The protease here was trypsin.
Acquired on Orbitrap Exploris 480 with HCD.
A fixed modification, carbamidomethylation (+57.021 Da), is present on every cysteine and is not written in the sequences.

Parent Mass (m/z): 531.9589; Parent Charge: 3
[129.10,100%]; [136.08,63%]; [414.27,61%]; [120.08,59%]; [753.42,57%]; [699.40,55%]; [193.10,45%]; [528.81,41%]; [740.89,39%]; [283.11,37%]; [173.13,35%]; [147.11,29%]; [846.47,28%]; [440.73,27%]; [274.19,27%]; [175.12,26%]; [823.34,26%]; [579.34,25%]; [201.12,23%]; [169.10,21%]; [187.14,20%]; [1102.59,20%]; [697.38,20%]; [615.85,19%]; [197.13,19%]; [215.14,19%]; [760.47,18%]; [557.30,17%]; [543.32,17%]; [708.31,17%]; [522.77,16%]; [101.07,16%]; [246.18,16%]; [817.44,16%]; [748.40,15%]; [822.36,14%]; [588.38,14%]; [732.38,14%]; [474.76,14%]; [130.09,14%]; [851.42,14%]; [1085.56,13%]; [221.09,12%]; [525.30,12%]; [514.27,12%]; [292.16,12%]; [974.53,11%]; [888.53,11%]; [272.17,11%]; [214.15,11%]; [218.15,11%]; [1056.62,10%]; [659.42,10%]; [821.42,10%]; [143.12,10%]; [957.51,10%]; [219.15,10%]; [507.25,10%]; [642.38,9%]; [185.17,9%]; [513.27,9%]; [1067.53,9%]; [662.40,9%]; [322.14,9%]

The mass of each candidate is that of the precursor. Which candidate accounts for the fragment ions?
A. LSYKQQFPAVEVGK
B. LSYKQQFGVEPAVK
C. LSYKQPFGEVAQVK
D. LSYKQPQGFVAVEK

Selected: B, LSYKQQFGVEPAVK. Matches (b and y ions) = 10 for A, 14 for B, 8 for C and 7 for D.

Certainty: almost certain
Fragment matches: Imm-Q at 101.07 | Imm-F at 120.08 | y1-H2O at 129.10 | y1-NH3 at 130.09 | Imm-Y at 136.08 | y1 at 147.11 | internal-PA at 169.10 | a2 at 173.13 | b2 at 201.12 | y2 at 246.18 | internal-YK at 292.16 | y4 at 414.27 | internal-SYKQ at 507.25 | y5-H2O at 525.30 | y5 at 543.32 | y11++ at 615.85 | y6 at 642.38 | y12++ at 697.38 | y7 at 699.40 | y13-NH3++ at 732.38 | y13++ at 740.89 | b6 at 748.40 | y8 at 846.47 | y9-NH3 at 957.51 | y9 at 974.53 | y10-NH3 at 1085.56 | y10 at 1102.59